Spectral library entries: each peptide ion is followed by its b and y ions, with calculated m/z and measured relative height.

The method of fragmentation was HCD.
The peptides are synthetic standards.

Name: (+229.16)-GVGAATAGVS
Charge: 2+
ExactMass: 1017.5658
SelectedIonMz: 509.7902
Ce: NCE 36
mz_values: [106.050, 205.118, 287.192, 386.260, 443.282, 514.319, 585.356, 686.403, 757.441, 814.462]
intensity_values: [0.04, 0.04, 0.02, 0.05, 0.05, 0.24, 0.36, 0.32, 0.19, 1.00]
ann: ["y1+", "y2+", "b1+", "b2+", "b3+", "b4+", "b5+", "b6+", "b7+", "b8+"]

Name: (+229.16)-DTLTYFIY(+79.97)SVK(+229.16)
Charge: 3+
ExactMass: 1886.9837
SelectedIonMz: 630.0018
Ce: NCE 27
mz_values: [376.276, 459.749, 475.344, 533.283, 559.329, 562.376, 660.377, 805.406, 823.440, 918.490, 970.508, 1083.592]
intensity_values: [0.85, 0.87, 0.34, 0.41, 0.08, 0.58, 0.25, 0.94, 0.81, 0.19, 1.00, 0.13]
ann: ["y1+", "y5++", "y2+", "y6++", "b3+", "y3+", "b4+", "y4+", "b5+", "y5+", "b6+", "b7+"]

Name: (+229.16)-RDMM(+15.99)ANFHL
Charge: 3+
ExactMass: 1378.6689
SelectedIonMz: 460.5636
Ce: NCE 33
mz_values: [132.102, 251.153, 269.161, 316.673, 390.191, 416.229, 425.709, 482.731, 501.298, 530.272, 556.265, 601.309, 624.794, 964.454, 1111.523]
intensity_values: [0.08, 0.15, 0.25, 0.02, 0.04, 0.03, 0.04, 1.00, 0.02, 0.02, 0.80, 0.04, 0.05, 0.08, 0.02]
ann: ["y1+", "b2++", "y2+", "b3++", "b4++", "y3+", "b5++", "b6++", "b2+", "y4+", "b7++", "y5+", "b8++", "b6+", "b7+"]

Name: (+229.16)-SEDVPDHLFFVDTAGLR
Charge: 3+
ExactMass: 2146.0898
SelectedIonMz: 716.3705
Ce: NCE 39
mz_values: [175.119, 288.203, 317.202, 345.224, 416.262, 446.245, 505.243, 517.309, 561.272, 561.785, 632.336, 635.319, 660.340, 731.405, 758.388, 872.420, 878.473, 1009.479, 1025.542, 1138.625, 1275.684]
intensity_values: [0.18, 0.02, 0.03, 0.04, 0.02, 0.08, 0.51, 0.45, 0.80, 0.11, 0.18, 0.04, 0.53, 0.18, 0.02, 1.00, 0.30, 0.03, 0.47, 0.12, 0.03]
ann: ["y1+", "y2+", "b1+", "y3+", "y4+", "b2+", "b7++", "y5+", "b3+", "b8++", "y6+", "b9++", "b4+", "y7+", "b11++", "b6+", "y8+", "b7+", "y9+", "y10+", "y11+"]